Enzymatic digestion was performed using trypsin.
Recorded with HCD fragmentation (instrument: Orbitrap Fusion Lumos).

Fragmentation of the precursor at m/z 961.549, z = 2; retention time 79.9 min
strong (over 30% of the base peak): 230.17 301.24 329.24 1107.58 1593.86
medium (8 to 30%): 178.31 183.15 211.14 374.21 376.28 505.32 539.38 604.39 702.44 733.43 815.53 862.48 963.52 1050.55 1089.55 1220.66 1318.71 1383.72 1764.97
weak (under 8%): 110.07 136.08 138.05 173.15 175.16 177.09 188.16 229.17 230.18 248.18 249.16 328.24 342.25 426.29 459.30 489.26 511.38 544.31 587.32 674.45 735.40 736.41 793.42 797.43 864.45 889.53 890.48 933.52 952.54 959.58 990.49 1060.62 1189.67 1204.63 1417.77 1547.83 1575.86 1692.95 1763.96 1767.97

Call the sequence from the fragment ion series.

Precursor m/z 961.549, charge 2+, neutral mass 1921.083 Da.

y series (read from the C-terminus; start 19.018, water plus a proton):
y1 376.28: +357.26 = K(+229.16)
y2 505.32: +129.04 = E
y3 604.39: +99.07 = V
y4 733.43: +129.04 = E
y5 862.48: +129.05 = E
y6 963.52: +101.04 = T
y7 1050.55: +87.03 = S
y8 1107.58: +57.03 = G
y9 1220.66: +113.08 = L/I
y10 1383.72: +163.06 = Y
y12 1593.86: +210.14 = a gap consistent with L/I + P
Subtract the last y ion from the whole peptide (MH+): 328.23 = V with the terminal +229.16

b ions: N-terminus first, starting mass one proton (1.007):
b1 329.24: +328.23 = V with the terminal +229.16
b2 426.29: +97.05 = P
b3 539.38: +113.09 = L/I
b4 702.44: +163.06 = Y
b5 815.53: +113.09 = L/I
b7 959.58: +144.05 = a gap consistent with G + S
b8 1060.62: +101.04 = T
b9 1189.67: +129.05 = E
b10 1318.71: +129.04 = E
b11 1417.77: +99.06 = V
Remaining mass between the last b ion and MH+ - H2O: 486.31 = a gap consistent with E + K(+229.16)

The peptide assignment is (tmt)-VPLYIGSTEEVEK(tmt), for which the calculated mass is 1921.081 Da. The masses do not tell L from I, so that choice is not read from the ladders.

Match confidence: 0.99
Fragment ions:
- 329.24: b1
- 230.17: whole tag
- 1593.86: y12
- 301.24: a1
- 1107.58: y8
- 376.28: y1
- 1220.66: y9
- 374.21: int. PLY
- 505.32: y2
- 1383.72: y10
- 604.39: y3
- 702.44: b4
- 539.38: b3
- 1050.55: y7
- 211.14: int. PL
- 733.43: y4
- 963.52: y6
- 862.48: y5
- 183.15: int. PL-CO
- 815.53: b5
- 1318.71: b10
- 674.45: a4
- 952.54: parent-H2O²⁺
- 426.29: b2
- 797.43: y12²⁺
- 511.38: a3
- 136.08: imm. Y
- 1575.86: y12-H2O
- 1189.67: b9
- 1060.62: b8
- 959.58: b7
- 544.31: int. PLYIG
- 1417.77: b11